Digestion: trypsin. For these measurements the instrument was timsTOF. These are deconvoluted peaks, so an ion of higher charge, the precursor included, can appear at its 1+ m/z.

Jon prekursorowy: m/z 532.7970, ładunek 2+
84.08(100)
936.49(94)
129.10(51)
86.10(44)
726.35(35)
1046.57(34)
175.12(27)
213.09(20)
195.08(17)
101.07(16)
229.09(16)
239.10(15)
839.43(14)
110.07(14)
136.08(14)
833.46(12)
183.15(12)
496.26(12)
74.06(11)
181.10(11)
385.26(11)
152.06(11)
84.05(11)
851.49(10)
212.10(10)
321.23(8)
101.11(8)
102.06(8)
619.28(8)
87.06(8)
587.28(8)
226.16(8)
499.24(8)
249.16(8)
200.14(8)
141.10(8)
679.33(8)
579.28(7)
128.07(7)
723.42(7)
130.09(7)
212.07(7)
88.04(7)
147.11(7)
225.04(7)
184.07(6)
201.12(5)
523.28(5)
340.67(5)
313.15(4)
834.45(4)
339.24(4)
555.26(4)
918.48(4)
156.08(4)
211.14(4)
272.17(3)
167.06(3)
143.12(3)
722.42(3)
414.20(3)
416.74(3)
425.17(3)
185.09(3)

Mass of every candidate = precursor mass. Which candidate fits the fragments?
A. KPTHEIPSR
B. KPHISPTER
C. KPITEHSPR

C, that is, KPITEHSPR. Totals of matched b and y ions: 4 for A, 4 for B and 8 for C.

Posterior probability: 99%
Labelled peaks: 74.06 immonium T; 84.05 immonium E-H2O; 84.08 immonium K-NH3; 86.10 immonium L/I; 101.11 a1; 102.06 immonium E; 110.07 immonium H; 175.12 y1; 226.16 b2; 272.17 y2; 321.23 b3-H2O; 339.24 b3; 496.26 y4; 726.35 y6; 839.43 y7; 918.48 y8-H2O; 936.49 y8